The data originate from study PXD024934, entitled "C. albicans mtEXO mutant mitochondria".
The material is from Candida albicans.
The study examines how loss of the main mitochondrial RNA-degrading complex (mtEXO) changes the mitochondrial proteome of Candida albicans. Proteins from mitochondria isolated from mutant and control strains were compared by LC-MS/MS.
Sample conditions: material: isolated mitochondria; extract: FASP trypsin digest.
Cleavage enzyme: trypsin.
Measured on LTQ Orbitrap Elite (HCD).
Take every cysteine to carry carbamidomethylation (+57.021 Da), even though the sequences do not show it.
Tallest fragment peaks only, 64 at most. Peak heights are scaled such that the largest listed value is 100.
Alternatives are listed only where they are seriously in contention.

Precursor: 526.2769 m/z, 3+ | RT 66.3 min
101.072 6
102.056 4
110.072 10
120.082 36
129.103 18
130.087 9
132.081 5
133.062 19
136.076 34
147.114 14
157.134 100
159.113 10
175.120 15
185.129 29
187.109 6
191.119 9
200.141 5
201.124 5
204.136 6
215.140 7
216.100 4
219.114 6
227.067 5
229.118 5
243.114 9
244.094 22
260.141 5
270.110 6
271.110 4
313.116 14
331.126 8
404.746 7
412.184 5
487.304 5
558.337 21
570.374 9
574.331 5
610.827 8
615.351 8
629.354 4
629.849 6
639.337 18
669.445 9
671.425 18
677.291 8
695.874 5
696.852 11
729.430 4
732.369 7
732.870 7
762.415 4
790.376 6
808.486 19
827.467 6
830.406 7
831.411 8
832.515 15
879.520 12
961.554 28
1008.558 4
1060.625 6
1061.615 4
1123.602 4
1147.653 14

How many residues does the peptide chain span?
15 amino acid residues.

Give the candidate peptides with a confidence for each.
IADGPDEAHLAQLAR
Match probability: 99%

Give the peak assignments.
101.072 = imm. Q, 102.056 = imm. E, 110.072 = imm. H, 157.134 = a2, 175.120 = y1, 185.129 = b2, 244.094 = internal-ADG, 270.110 = internal-DGP, 404.746 = y7^2+, 487.304 = y4, 558.337 = y5, 610.827 = y11^2+, 639.337 = y12^2+, 671.425 = y6, 696.852 = y13^2+, 732.369 = y14^2+, 732.870 = y14^2+ isotope, 808.486 = y7, 879.520 = y8, 1008.558 = y9, 1123.602 = y10
Looks chimeric with: AIDQSVEYVRPLGK [z=3] - 147.114 = y1, 204.136 = y2, 570.374 = y5, 669.445 = y6, 832.515 = y7, 961.554 = y8, 1060.625 = y9, 1147.653 = y10